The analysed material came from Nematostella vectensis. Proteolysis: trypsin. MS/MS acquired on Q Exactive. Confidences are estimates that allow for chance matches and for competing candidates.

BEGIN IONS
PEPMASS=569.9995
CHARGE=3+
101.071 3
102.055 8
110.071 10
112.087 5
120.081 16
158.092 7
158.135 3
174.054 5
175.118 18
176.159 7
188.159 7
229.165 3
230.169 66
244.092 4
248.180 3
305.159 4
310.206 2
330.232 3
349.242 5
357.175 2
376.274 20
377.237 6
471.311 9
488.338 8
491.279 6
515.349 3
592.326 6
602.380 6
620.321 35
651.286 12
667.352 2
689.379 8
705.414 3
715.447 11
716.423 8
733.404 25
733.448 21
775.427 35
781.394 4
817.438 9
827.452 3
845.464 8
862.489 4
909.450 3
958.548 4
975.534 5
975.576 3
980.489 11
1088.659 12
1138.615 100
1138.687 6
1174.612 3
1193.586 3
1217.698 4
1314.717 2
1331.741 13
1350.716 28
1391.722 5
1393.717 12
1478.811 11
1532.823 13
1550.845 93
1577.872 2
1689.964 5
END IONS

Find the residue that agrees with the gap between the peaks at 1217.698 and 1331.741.
The spacing comes out at 114.043. That corresponds to asparagine (N), residue mass 114.043.

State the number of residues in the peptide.
10 residues long.

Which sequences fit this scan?
(tmt)-FNEIIENSRK(tmt)
Assignment confidence: high

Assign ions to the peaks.
imm E (102.055), imm R-17 (112.087), imm F (120.081), cleaved tag (230.169), y3^2+ (310.206), a1 (349.242), int(NEI) (357.175), y1 (376.274), b1 (377.237), b2 (491.279), y2-17 (515.349), a3 (592.326), y3-17 (602.380), b3 (620.321), a4 (705.414), y4-17 (716.423), b4 (733.404), y4 (733.448), y5-17 (845.464), y5 (862.489), y6-17 (958.548), b6 (975.534), y6 (975.576), y7 (1088.659), y8 (1217.698), y9 (1331.741)

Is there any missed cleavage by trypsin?
Missed after R9; count 1.

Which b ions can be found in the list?
b1, b2, b3, b4 and b6.